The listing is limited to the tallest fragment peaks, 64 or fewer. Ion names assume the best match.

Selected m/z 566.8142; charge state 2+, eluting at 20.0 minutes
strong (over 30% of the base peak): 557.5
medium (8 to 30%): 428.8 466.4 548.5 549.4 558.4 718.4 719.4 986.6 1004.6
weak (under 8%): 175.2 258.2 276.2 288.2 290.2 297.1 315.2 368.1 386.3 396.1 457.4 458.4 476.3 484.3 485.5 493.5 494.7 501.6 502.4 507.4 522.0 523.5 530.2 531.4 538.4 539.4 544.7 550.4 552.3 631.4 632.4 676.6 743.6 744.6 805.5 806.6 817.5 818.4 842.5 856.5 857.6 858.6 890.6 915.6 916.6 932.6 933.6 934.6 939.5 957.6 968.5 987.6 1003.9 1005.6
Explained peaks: {"258.2": "y2-H2O", "276.2": "y2", "476.3": "y4", "557.5": "parent-H2O++", "676.6": "y6", "744.6": "b7", "805.5": "y7", "806.6": "y7 M+1", "857.6": "b8", "858.6": "b8 M+1", "916.6": "y8-NH3", "933.6": "y8", "934.6": "y8 M+1", "968.5": "b9-H2O", "986.6": "b9", "1004.6": "y9", "1005.6": "y9 M+1"}
Proposed peptide: KAQELSSLEK
Posterior probability: 0.99
PTMs: none
Precursor mass error: +0.3 ppm
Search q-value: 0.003
Protein match: Iron-uptake system-binding protein (feuA, P40409)
Organism: Bacillus subtilis
Observed mass: 1131.614 Da
Order taken from the database: L5-S6

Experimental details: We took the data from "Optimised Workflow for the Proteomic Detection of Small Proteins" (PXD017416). Sample species: Bacillus subtilis subsp. subtilis str. 168. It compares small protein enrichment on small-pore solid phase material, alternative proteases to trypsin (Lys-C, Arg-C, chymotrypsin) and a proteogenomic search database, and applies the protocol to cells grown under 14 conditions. Experimental condition: strain: 168 trp+; material: cells; extract: trypsin digest; method: LTQ Orbitrap Elite, CID. Enzyme used for proteolysis: trypsin. Fragmentation | CID. Fragment m/z values are accurate only to about 0.5.